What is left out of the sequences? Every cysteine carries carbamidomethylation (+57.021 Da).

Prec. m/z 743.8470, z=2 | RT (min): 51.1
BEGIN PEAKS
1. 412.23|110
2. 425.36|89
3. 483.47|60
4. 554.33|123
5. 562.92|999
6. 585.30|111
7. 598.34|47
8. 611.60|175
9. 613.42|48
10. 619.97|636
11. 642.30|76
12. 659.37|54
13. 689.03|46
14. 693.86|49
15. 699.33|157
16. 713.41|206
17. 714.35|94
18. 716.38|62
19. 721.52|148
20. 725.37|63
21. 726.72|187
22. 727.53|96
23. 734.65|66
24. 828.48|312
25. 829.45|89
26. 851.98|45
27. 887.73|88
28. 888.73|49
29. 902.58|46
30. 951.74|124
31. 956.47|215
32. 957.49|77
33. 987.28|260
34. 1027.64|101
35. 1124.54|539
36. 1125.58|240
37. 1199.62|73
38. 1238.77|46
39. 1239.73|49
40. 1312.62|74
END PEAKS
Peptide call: TFNPAQDQCHIR
Certainty: 0.99
Mods: only the fixed ones; Intensity explained: 66%; Bonds covered: 10 of 11; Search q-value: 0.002; Cleavage: one end was not made by the enzyme
Identified fragments:
BEGIN PEAKS
1. 412.23|110 = none
2. 425.36|89 = y3+
3. 483.47|60 = none
4. 554.33|123 = none
5. 562.92|999 = y9++
6. 585.30|111 = y4+
7. 598.34|47 = none
8. 611.60|175 = none
9. 613.42|48 = none
10. 619.97|636 = y10++
11. 642.30|76 = b6-NH3+
12. 659.37|54 = b6+
13. 689.03|46 = none
14. 693.86|49 = none
15. 699.33|157 = none
16. 713.41|206 = y5+
17. 714.35|94 = y5+ isotope
18. 716.38|62 = none
19. 721.52|148 = none
20. 725.37|63 = none
21. 726.72|187 = none
22. 727.53|96 = none
23. 734.65|66 = none
24. 828.48|312 = y6+
25. 829.45|89 = y6+ isotope
26. 851.98|45 = none
27. 887.73|88 = none
28. 888.73|49 = none
29. 902.58|46 = b8+
30. 951.74|124 = none
31. 956.47|215 = y7+
32. 957.49|77 = y7+ isotope
33. 987.28|260 = none
34. 1027.64|101 = y8+
35. 1124.54|539 = y9+
36. 1125.58|240 = y9+ isotope
37. 1199.62|73 = b10+
38. 1238.77|46 = none
39. 1239.73|49 = none
40. 1312.62|74 = b11+
END PEAKS

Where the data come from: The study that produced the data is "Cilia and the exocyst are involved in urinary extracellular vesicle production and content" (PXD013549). The biological material was derived from Canis lupus familiaris. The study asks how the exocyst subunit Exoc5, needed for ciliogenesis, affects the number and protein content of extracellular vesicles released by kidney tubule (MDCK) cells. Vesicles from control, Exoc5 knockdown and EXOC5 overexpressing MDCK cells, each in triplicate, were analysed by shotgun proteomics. Protein cleavage by trypsin. The instrument used was LTQ Orbitrap Elite. Low-resolution MS/MS; allow 0.5 m/z on fragment masses.